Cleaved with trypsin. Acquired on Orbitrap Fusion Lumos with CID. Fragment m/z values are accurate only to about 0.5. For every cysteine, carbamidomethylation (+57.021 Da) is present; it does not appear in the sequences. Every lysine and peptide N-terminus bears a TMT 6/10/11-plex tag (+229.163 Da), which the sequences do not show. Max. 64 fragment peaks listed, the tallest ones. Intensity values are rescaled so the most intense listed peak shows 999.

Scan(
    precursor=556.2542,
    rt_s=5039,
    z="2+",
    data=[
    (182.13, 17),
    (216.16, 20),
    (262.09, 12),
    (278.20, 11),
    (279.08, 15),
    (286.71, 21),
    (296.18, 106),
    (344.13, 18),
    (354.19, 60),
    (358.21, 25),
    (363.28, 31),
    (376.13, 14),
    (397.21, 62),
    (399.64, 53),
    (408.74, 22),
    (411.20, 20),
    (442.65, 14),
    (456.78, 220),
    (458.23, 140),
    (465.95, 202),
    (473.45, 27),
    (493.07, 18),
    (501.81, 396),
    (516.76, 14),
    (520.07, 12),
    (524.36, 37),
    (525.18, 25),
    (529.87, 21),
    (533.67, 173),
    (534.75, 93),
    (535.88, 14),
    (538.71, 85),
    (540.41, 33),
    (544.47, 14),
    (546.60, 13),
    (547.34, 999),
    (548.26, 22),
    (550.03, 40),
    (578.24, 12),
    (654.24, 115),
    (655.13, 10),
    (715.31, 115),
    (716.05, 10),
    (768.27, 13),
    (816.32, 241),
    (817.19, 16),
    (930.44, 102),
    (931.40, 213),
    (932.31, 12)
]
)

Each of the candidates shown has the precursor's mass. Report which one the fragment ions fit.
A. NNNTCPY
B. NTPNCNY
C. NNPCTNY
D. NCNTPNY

It's C: NNPCTNY.

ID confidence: highly likely, 95%
Identified fragments: 296.18 -> y2, 397.21 -> y3, 458.23 -> b2, 547.34 -> precursor-H2O^2, 654.24 -> y5, 655.13 -> y5 13C, 715.31 -> b4, 816.32 -> b5, 817.19 -> b5 13C, 930.44 -> b6